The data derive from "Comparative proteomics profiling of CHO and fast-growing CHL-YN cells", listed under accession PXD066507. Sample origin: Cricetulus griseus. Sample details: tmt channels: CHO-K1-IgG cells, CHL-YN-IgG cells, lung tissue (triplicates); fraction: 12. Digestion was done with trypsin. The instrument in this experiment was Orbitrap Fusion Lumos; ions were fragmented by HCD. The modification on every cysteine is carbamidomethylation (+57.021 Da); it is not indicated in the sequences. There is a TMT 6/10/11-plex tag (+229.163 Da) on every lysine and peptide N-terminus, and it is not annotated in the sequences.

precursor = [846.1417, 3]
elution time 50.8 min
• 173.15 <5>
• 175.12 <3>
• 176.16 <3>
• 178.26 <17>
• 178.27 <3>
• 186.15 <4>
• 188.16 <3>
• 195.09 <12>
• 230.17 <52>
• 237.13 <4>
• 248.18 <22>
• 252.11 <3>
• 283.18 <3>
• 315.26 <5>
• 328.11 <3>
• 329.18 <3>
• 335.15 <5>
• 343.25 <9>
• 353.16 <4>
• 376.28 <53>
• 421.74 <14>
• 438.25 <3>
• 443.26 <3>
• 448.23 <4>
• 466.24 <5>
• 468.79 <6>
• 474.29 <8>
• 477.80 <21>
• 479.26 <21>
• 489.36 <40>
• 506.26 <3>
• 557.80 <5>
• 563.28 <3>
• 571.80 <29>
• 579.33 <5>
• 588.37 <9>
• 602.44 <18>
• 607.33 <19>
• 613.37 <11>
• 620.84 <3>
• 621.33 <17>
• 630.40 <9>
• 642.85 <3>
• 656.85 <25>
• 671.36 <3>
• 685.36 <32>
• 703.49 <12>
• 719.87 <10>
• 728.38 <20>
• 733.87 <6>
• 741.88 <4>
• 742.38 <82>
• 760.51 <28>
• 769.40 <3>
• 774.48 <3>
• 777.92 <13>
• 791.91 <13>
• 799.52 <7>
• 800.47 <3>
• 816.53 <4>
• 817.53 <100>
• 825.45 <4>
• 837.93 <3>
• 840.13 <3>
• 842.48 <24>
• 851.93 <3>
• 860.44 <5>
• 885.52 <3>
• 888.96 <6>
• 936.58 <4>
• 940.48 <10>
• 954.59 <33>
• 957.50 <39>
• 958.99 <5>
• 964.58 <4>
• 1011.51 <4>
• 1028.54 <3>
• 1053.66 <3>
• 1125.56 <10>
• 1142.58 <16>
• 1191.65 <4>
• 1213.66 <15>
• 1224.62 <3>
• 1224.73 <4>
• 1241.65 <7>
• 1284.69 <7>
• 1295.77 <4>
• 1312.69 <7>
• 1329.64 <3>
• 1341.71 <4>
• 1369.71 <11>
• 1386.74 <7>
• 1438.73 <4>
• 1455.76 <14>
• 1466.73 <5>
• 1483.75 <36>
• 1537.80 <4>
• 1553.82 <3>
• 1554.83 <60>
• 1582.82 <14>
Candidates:
1) IMRPDDANVAGNVHGGTILK 99%
Mods: only the fixed ones; Formula: C104[13C]8H188N30[15N]2O32S; Calculated mass: 2535.3997 Da; Precursor error: +1.4 ppm; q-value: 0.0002; From protein: Cytosolic acyl coenzyme A thioester hydrolase (Acot7, A0A8C2LKR1); Measured neutral mass: 2535.403 Da
Matched peaks:
* 195.09 = int(HG)
* 230.17 = cleaved tag
* 237.13 = int(VH)
* 252.11 = int(HGG)
* 315.26 = a1
* 328.11 = int(PDD)
* 329.18 = int(GGTI)
* 343.25 = b1
* 353.16 = int(HGGT)
* 376.28 = y1
* 421.74 = b5 2+
* 468.79 = y7-H2O 2+
* 474.29 = b2
* 477.80 = y7 2+
* 479.26 = b6 2+
* 489.36 = y2
* 506.26 = b7-NH3 2+
* 563.28 = b8-NH3 2+
* 571.80 = b8 2+
* 602.44 = y3
* 613.37 = b3-NH3
* 621.33 = b9 2+
* 630.40 = b3
* 656.85 = b10 2+
* 685.36 = b11 2+
* 703.49 = y4
* 733.87 = b12-NH3 2+
* 742.38 = b12 2+
* 760.51 = y5
* 791.91 = b13 2+
* 799.52 = y6-H2O
* 817.53 = y6
* 825.45 = b5-NH3
* 840.13 = precursor-H2O 3+
* 842.48 = b5
* 851.93 = b14-NH3 2+
* 860.44 = b14 2+
* 888.96 = b15 2+
* 936.58 = y7-H2O
* 940.48 = b6-NH3
* 954.59 = y7
* 957.50 = b6
* 958.99 = b17-H2O 2+
* 1011.51 = b7-NH3
* 1028.54 = b7
* 1053.66 = y8
* 1125.56 = b8-NH3
* 1142.58 = b8
* 1213.66 = a9
* 1224.62 = b9-NH3
* 1224.73 = y10
* 1241.65 = b9
* 1284.69 = a10
* 1295.77 = y11
* 1312.69 = b10
* 1341.71 = a11
* 1369.71 = b11
* 1455.76 = a12
* 1466.73 = b12-NH3
* 1483.75 = b12
* 1554.83 = a13
* 1582.82 = b13